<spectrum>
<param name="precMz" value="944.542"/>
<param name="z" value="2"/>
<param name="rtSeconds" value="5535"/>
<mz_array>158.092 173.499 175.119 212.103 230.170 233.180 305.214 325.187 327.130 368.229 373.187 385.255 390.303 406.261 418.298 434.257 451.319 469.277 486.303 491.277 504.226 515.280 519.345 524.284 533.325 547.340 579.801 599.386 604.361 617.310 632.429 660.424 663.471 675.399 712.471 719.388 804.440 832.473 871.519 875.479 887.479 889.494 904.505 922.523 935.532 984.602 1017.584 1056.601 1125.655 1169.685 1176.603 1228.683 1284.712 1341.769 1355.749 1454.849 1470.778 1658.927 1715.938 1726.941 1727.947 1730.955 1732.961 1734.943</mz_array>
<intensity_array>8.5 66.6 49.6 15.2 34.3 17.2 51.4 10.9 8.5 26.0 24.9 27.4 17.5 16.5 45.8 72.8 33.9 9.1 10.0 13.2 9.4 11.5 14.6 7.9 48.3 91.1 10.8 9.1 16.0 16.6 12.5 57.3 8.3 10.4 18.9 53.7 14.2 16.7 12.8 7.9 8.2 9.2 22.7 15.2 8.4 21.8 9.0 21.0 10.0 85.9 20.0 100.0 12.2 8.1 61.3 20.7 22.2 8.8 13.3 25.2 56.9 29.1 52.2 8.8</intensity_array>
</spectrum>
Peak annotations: 175.119 y1 +R, 385.255 y3 +PL, 486.303 y4 +T, 599.386 y5 +L, 712.471 y6 +I, 1056.601 y10, 1169.685 y11 +L, 1284.712 y12 +D, 1355.749 y13 +A, 1470.778 y14 +D, 418.298 b1 +(tmtpro)-L, 533.325 b2 +D, 604.361 b3 +A, 719.388 b4 +D, 832.473 b5 +L, 889.494 b6 +G, 1176.603 b9 +GTE, 158.092 y1-17, 368.229 y3-17, 469.277 y4-17, 390.303 a1, 935.532 prec-18^2, 305.214 cleaved tag
Putative peptide: (tmtpro)-LDADLGGTEILTPLR - 0.99
Formula: C77[13C]7H143N19[15N]2O27
Monoisotopic mass: 1887.0638 Da
Explained intensity: 39%
Protein: von Willebrand factor A domain-containing protein 5A (Vwa5a, Q75WE7)

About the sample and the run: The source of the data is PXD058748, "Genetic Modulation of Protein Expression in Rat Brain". Sample origin: Rattus norvegicus. Recorded for this sample: material: whole brain. Protease: trypsin. The fragmentation method was HCD, and the measurements were made on Orbitrap Fusion.